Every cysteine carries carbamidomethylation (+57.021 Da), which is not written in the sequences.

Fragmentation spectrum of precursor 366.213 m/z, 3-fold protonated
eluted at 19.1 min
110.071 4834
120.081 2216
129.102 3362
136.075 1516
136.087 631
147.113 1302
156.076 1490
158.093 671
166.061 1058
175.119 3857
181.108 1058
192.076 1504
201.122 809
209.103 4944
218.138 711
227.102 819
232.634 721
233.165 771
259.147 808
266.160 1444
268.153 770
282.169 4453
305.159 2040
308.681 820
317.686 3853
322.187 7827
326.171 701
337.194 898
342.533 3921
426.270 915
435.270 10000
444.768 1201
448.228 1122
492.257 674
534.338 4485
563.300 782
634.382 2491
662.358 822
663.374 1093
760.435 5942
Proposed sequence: AHKPEVIFR, confident
PTMs: none; Formula: C51H81N15O12; Intensity explained: 67%; Backbone bonds with an ion: 8 of 8; Observed mass: 1095.617 Da; Termini: one end was not made by the enzyme
Fragment assignments: 110.071 imm H | 120.081 imm F | 158.093 y1-NH3 | 175.119 y1 | 181.108 a2 | 209.103 b2 | 218.138 y3++ | 227.102 int(PE) | 266.160 int(HK) | 305.159 y2-NH3 | 322.187 y2 | 326.171 int(PEV) | 337.194 b3 | 342.533 y8+++ | 435.270 y3 | 444.768 y7++ | 492.257 int(HKPE) | 534.338 y4 | 662.358 b6 | 663.374 y5 | 760.435 y6

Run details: Sample conditions: run type: standard; material: synthetic tryptic peptide pool. Peptides were fragmented with HCD and the spectra were recorded on Orbitrap Fusion ETD. Material: synthetic peptides.